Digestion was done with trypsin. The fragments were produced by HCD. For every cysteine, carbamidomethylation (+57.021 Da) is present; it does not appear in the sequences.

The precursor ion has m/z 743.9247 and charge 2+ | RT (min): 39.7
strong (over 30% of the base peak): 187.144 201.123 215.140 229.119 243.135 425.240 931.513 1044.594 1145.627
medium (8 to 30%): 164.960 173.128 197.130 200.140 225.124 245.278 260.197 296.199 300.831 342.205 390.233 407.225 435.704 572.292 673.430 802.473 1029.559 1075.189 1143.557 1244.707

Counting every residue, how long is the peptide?
A total of 13 residues.

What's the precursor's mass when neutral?
A neutral mass of 1485.835 Da follows from (m/z − 1.00728) × 2.

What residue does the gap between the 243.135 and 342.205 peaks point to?
Spacing 99.070 -> valine (V), residue mass 99.068.

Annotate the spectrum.
173.128  internal-VT-CO
201.123  internal-VT
215.140  a2+
225.124  b2-H2O+
243.135  b2+
260.197  y2+
342.205  b3+
425.240  b4-H2O+
673.430  y6+
802.473  y7+
931.513  y8+
1044.594  y9+
1145.627  y10+
1244.707  y11+

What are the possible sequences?
ELVTIEELNSVLK [confident]